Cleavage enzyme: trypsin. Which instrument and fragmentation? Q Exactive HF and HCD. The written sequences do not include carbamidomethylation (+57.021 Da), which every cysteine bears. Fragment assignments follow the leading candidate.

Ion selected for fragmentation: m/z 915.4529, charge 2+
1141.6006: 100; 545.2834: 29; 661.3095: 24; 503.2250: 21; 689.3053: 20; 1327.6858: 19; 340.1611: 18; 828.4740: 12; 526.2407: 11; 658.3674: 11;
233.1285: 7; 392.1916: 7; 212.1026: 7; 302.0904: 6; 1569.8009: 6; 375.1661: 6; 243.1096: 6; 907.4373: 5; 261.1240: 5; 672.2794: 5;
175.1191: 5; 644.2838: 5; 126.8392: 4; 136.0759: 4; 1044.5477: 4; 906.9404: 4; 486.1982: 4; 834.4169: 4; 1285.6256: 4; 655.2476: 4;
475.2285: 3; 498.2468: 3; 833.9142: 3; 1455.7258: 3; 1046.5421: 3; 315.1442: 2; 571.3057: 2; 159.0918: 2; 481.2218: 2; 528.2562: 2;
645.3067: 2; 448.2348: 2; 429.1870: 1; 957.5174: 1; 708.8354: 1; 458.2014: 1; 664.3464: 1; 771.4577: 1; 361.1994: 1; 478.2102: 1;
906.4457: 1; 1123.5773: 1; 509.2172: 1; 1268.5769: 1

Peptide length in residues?
15 residues long.

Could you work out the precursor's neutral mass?
M = (m/z − 1.00728) × 2 = 1828.891 Da.

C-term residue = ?
R (arginine).

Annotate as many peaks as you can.
175.1191 [y1 +R] | 361.1994 [y2 +W] | 448.2348 [y3 +S] | 545.2834 [y4 +P] | 658.3674 [y5 +L] | 771.4577 [y6 +I] | 828.4740 [y7 +G] | 957.5174 [y8 +E] | 1044.5477 [y9 +S] | 1141.6006 [y10 +P] | 571.3057 [y10^2] | 1327.6858 [y11 +W] | 664.3464 [y11^2] | 833.9142 [y14^2 +PNQ] | 261.1240 [b2 +YP] | 375.1661 [b3 +N] | 503.2250 [b4 +Q] | 689.3053 [b5 +W] | 1285.6256 [b11] | 528.2562 [y4-17] | 486.1982 [b4-17] | 672.2794 [b5-17] | 233.1285 [a2] | 475.2285 [a4] | 661.3095 [a5] | 906.4457 [p-18^2] | 906.9404 [p-17^2] | 212.1026 [int(PN)] | 243.1096 [int(NQ)] | 315.1442 [int(QW)] | 340.1611 [int(PNQ)] | 429.1870 [int(NQW)] | 526.2407 [int(PNQW)] | 136.0759 [immonium Y] | 159.0918 [immonium W] | 834.4169 [y14^2+i] | 907.4373 [p-17^2+i]

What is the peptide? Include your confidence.
1. YPNQWPSEGILPSWR, probability 99%

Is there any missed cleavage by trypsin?
No, none.

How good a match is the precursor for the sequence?
Using the theoretical m/z of 915.4521, one obtains an error of +0.9 ppm.

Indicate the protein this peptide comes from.
Fe2OG dioxygenase domain-containing protein (AN1_LOCUS18376, A0A654FQ56), residues 110 to 124; number of other genes with the same peptide: 4.

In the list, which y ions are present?
y1, y2, y3, y4, y5, y6, y7, y8, y9, y10, y11 and y14.